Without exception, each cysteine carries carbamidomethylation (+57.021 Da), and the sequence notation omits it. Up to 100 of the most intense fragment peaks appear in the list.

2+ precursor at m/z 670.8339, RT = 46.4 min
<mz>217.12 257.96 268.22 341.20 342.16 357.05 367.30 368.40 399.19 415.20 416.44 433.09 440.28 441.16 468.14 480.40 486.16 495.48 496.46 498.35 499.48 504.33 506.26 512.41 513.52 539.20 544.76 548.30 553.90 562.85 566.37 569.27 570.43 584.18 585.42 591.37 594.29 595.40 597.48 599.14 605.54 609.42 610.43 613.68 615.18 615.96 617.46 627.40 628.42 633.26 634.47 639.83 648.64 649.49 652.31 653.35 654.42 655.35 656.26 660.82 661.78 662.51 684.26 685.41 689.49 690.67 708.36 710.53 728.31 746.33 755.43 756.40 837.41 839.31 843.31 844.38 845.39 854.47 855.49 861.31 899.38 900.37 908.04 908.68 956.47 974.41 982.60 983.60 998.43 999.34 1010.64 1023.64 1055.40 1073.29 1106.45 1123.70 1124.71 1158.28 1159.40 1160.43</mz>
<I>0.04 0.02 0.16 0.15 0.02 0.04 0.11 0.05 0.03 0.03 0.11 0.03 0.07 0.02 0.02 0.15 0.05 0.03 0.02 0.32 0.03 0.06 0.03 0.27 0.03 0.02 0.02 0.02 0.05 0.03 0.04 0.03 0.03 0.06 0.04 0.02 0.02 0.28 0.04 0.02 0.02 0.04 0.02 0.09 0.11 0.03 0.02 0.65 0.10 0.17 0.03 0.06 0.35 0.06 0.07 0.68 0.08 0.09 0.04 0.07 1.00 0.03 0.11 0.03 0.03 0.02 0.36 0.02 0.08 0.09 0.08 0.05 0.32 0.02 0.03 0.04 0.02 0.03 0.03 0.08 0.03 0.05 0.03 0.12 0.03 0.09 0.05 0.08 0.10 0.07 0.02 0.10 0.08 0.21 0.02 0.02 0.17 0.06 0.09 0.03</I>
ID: TDTDAELDLVSR(+6)
Conf.: 99%
Elemental formula: C48[13C]6H91N15O24; Calculated monoisotopic mass: 1339.6563 Da; Precursor mass error: -2.3 ppm; Explained intensity: 42%; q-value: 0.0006; Source protein: C-1-tetrahydrofolate synthase, cytoplasmic (Mthfd1, Q922D8); Position in protein: 761-772; Stretches of unproven order: T1-D2, S11-R12
Explained peaks:
ion	m/z
b(2)	217.12
y(2)	268.22
y(3)	367.30
b(4)-18	415.20
b(4)	433.09
y(4)	480.40
b(5)-18	486.16
b(5)	504.33
y(9)(2+)	512.41
y(5)	595.40
b(6)-18	615.18
b(6)	633.26
parent-18(2+)	661.78
y(6)	708.36
b(7)-18	728.31
b(7)	746.33
y(7)	837.41
b(8)-18	843.31
b(8)	861.31
y(8)	908.68
b(9)-18	956.47
b(9)	974.41
y(9)	1023.64
y(10)	1124.71

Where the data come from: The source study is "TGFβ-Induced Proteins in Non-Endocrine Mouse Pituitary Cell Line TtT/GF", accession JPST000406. Organism(s): Mus musculus. Experimental condition: strain: TtT/GF; material: cultured cells; silac mix: vehicle (light) and TGFβ (heavy); fraction: fraction 1. Digestion of the proteins employed trypsin. Instrument for these spectra: LTQ Orbitrap. Fragment masses are of low resolution, good to about 0.5 m/z.